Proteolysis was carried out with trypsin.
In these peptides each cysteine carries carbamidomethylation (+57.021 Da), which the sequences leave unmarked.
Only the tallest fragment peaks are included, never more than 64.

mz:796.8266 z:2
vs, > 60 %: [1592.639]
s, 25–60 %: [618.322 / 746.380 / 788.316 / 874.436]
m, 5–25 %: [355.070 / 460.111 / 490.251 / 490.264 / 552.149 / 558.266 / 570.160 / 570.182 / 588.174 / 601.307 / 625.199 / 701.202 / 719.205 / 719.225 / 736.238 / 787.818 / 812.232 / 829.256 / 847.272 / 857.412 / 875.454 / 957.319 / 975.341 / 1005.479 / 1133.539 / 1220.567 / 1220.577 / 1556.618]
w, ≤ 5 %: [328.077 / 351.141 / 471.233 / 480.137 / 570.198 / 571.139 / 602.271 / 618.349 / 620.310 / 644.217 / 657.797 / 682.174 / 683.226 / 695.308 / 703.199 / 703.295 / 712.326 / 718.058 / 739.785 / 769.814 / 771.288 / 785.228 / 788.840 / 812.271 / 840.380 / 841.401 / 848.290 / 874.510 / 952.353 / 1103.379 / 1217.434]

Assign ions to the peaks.
1592.639: precursor+
874.436: y7+
788.316: precursor-NH3++
618.322: y5+
746.380: y6+
1005.479: y8+
701.202: b5-H2O+
1220.567: y10+
570.160: b4-H2O+
957.319: b7-H2O+
847.272: b6+
787.818: precursor-H2O++
355.070: b2-H2O+
490.264: y4+
460.111: b3+
857.412: y7-NH3+
719.205: b5+
558.266: y9-H2O++
829.256: b6-H2O+
1133.539: y9+
975.341: b7+
588.174: b4+
1103.379: b8+
602.271: y10-NH3++
1217.434: b9+
571.139: b4-NH3+

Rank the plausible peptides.
EY[Phospho]SQMQQQNTQK 0.99

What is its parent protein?
PHD finger protein 10 (PHF10, Q8WUB8), residues 179 to 190.

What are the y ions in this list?
y4, y5, y6, y7, y8, y9 and y10.

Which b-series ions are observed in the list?
b3, b4, b5, b6, b7, b8 and b9.

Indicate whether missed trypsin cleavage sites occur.
No site was missed.